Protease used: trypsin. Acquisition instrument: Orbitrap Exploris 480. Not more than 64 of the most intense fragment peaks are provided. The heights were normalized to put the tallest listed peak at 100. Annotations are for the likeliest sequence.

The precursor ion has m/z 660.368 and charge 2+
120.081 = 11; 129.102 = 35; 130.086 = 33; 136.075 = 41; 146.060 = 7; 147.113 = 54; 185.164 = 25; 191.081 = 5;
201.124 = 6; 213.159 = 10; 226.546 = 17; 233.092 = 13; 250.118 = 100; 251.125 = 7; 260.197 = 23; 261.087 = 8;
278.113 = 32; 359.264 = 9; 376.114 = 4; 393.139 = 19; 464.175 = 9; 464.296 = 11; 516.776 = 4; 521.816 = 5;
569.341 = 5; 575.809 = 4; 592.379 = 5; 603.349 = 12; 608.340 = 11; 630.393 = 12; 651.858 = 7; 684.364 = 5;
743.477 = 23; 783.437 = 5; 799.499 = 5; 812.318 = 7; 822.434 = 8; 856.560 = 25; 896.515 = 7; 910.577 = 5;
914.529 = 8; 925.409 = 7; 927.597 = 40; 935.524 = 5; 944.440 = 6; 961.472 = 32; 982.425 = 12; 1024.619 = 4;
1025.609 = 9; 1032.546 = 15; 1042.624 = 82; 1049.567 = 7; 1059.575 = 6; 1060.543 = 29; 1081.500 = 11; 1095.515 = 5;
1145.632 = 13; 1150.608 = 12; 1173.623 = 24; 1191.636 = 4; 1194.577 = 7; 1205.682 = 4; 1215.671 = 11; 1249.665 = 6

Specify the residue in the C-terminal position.
K, lysine.

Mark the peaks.
129.102 y1-18; 130.086 y1-17; 136.075 imm(Y); 147.113 y1; 185.164 internal VL-28; 213.159 internal VL; 250.118 a2; 260.197 y2; 261.087 b2-17; 278.113 b2; 359.264 y3; 376.114 b3-17; 393.139 b3; 464.175 b4; 521.816 y9^2; 603.349 y10^2; 630.393 y5; 651.858 p-17^2; 743.477 y6; 856.560 y7; 910.577 y8-17; 927.597 y8; 944.440 b8-17; 961.472 b8; 1024.619 y9-18; 1032.546 a9; 1042.624 y9; 1060.543 b9; 1145.632 a10; 1173.623 b10; 1205.682 y10

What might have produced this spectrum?
NYDALIRDVLK (confidence 0.99)

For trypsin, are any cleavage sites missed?
Missed after R7; count 1.

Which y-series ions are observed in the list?
y1, y2, y3, y5, y6, y7, y8, y9 and y10.

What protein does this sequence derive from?
ABC-type dipeptide transport system, periplasmic component (Ferpe_0761, H9UBI5), residues 382 to 392.

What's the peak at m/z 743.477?
The peak at m/z 743.477 is assigned to y6, which represents the last 6 residues (IRDVLK), charge 1+.